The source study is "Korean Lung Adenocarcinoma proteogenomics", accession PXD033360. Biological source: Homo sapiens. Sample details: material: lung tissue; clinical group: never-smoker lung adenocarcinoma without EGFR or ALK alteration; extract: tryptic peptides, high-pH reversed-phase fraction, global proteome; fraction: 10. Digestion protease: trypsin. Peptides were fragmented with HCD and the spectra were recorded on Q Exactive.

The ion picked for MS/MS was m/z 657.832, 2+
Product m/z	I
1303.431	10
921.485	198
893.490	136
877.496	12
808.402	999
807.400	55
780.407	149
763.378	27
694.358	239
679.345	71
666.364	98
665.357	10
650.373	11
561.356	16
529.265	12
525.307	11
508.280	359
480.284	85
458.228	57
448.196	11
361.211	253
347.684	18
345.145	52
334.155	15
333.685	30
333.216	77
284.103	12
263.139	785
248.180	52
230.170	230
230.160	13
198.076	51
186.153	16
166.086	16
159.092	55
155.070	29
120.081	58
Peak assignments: 166.086 = y1 +F, 263.139 = y2 +P, 361.211 = b1 +[TMT6plex]-M, 508.280 = b2 +F, 694.358 = b3 +W, 808.402 = b4 +N, 921.485 = b5 +L, 333.216 = a1, 480.284 = a2, 666.364 = a3, 780.407 = a4, 893.490 = a5, 334.155 = int FW, 448.196 = int FWN, 120.081 = Imm-F, 159.092 = Imm-W, 230.170 = intact tag
Best candidate: [TMT6plex]-MFWNLMPF
Assignment confidence: 99%
Modifications: a TMT 6/10/11-plex tag on the N-terminus | Theoretical neutral mass: 1313.6504 Da | Intensity explained: 87% | From protein: Signal transducer and activator of transcription 5B (STAT5B, P51692)